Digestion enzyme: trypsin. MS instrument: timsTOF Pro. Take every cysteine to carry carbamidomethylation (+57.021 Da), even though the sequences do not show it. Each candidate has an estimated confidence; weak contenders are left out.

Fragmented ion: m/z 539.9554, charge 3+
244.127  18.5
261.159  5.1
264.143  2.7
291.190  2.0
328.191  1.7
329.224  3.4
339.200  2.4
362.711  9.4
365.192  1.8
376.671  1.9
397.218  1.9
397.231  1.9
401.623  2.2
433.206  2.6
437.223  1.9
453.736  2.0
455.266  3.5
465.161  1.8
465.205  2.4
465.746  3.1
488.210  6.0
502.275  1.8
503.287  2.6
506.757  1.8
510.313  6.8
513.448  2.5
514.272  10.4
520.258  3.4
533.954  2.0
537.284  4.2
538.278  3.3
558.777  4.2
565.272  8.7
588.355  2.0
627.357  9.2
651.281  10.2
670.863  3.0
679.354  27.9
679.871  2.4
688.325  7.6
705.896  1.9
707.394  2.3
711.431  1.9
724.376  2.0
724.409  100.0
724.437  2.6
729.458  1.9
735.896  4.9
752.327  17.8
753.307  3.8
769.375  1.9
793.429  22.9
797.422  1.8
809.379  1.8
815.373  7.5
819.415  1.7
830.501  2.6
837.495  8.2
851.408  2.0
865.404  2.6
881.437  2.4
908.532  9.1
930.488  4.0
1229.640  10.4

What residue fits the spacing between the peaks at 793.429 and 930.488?
Gap of 137.059 observed, consistent with residue mass 137.059 for histidine (H).

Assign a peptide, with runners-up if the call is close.
FIGALDAHPADHVVR (prob. 99%)

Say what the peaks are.
b(2) (261.159) | y(7)^2 (397.218) | y(8)^2 (465.746) | y(4) (510.313) | parent-H2O^3 (533.954) | y(10)^2 (558.777) | y(13)^2 (679.354) | y(14)^2 (735.896) | y(7) (793.429) | y(8) (930.488) | y(11) (1229.640)
Likely interfering peptide: TAALPLGQPGR, charge 2, m/z 540.81; its peaks: b(3) (244.127) | y(5) (514.272) | y(6) (627.357) | y(7) (724.409) | y(8) (837.495) | y(9) (908.532)